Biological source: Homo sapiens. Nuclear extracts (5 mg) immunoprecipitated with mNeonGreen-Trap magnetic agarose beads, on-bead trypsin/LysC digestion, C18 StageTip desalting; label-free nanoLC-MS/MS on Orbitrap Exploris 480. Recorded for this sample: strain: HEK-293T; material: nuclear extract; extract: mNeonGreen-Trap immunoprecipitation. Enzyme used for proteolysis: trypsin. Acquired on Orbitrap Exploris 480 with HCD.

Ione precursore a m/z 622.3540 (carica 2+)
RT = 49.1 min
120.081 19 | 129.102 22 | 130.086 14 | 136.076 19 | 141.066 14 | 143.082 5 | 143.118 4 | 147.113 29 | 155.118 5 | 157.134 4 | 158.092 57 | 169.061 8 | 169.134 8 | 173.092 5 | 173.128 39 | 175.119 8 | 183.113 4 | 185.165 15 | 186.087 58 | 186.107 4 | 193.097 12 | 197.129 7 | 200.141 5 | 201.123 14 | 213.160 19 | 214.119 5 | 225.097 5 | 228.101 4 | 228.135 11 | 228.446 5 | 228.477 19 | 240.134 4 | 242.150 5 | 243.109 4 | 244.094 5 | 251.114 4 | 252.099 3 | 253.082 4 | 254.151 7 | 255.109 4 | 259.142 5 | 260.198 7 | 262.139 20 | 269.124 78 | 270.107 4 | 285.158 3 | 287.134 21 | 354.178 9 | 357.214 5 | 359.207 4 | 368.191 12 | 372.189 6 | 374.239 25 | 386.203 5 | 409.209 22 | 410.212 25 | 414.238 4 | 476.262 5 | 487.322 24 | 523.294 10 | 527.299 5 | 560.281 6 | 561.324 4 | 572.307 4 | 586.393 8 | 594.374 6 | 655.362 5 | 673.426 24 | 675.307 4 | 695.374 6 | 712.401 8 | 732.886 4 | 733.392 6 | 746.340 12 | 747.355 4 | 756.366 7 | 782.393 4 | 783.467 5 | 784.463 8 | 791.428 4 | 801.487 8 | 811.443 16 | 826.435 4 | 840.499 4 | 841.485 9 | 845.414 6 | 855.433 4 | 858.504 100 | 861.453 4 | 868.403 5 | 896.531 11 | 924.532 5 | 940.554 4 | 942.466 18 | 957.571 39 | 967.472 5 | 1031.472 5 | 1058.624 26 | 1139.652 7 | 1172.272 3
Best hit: NATVGQSVLNIK 99%
Mods: none; Formula: C53H94N16O18; Calculated mass: 1242.6932 Da; Error: +0.2 ppm; Matched intensity: 62%; From protein: Peroxisome biogenesis factor 2 (PEX2, P28328); Species: Homo sapiens; Order not shown by the fragments: N1-A2
Labelled peaks: y1-H2O (129.102); y1-NH3 (130.086); y1 (147.113); a2 (158.092); b2-NH3 (169.061); int(AT) (173.092); int(TV-CO) (173.128); int(TV-H2O) (183.113); int(VL-CO) (185.165); b2 (186.087); int(LN-CO) (200.141); int(TV) (201.123); int(VL) (213.160); int(LN) (228.135); a3 (259.142); y2 (260.198); b3-H2O (269.124); b3-NH3 (270.107); int(VGQ) (285.158); b3 (287.134); y3-NH3 (357.214); b4-H2O (368.191); int(VGQS) (372.189); y3 (374.239); b4 (386.203); int(SVLN) (414.238); y4 (487.322); y5 (586.393); y6 (673.426); y7-H2O (783.467); y7-NH3 (784.463); y7 (801.487); y8-H2O (840.499); y8-NH3 (841.485); y8 (858.504); y9-NH3 (940.554); y9 (957.571); b10-NH3 (967.472); y10 (1058.624)